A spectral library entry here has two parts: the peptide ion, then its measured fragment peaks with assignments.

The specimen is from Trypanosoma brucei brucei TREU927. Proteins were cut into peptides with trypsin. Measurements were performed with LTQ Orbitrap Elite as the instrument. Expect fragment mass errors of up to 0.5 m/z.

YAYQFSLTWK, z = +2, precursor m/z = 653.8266
207.17: 298 <a2+>,
208.12: 25,
235.14: 263 <b2+>,
236.18: 26,
264.30: 29,
275.21: 46,
288.12: 30,
292.11: 305,
293.23: 19,
325.29: 19,
333.29: 186 <y2+>,
334.34: 31,
353.21: 98,
366.91: 19,
382.16: 22,
383.38: 20,
398.25: 187 <b3+>,
399.31: 21 <b3+ M+1>,
415.38: 39,
434.29: 302 <y3+>,
435.27: 19 <y3+ M+1>,
444.81: 19,
455.45: 28,
479.52: 30,
493.27: 55,
494.33: 26,
509.30: 83 <b4-NH3+>,
510.27: 53,
525.61: 30,
526.34: 176 <b4+>,
527.44: 42 <b4+ M+1>,
528.54: 95,
529.44: 23,
537.00: 880 <y8++>,
538.17: 19,
547.39: 140 <y4+>,
548.42: 53 <y4+ M+1>,
551.24: 24,
562.57: 27,
572.55: 56,
600.43: 22,
609.46: 29,
610.12: 32,
626.09: 24,
628.43: 71,
629.51: 38,
632.43: 19,
634.40: 553 <y5+>,
635.48: 148 <y5+ M+1>,
636.60: 160,
637.79: 78,
645.09: 122 <precursor-H2O++>,
673.37: 129 <b5+>,
674.48: 22 <b5+ M+1>,
683.14: 22,
700.78: 25,
715.70: 26,
735.51: 19,
752.31: 22,
760.43: 42 <b6+>,
761.70: 19,
763.60: 38,
771.43: 55,
779.88: 24,
781.50: 999 <y6+>,
782.51: 388 <y6+ M+1>,
795.29: 19,
800.30: 29,
814.63: 33,
815.89: 33,
828.75: 29,
830.31: 19,
838.25: 21,
855.53: 73 <b7-H2O+>,
856.65: 33 <b7-H2O+ M+1>,
862.77: 44,
866.01: 24,
867.40: 20,
873.53: 78 <b7+>,
874.56: 25 <b7+ M+1>,
891.64: 37 <y7-H2O+>,
892.63: 51,
893.59: 29,
894.62: 19,
902.28: 23,
909.57: 571 <y7+>,
910.60: 237 <y7+ M+1>,
922.98: 22,
956.65: 41,
957.52: 20,
974.39: 30,
975.70: 21,
1002.61: 20,
1055.77: 60,
1072.68: 518 <y8+>,
1073.71: 278 <y8+ M+1>,
1142.74: 36,
1143.69: 143 <y9+>,
1144.73: 52 <y9+ M+1>,
1160.67: 34 <b9+>
Reliability: 99%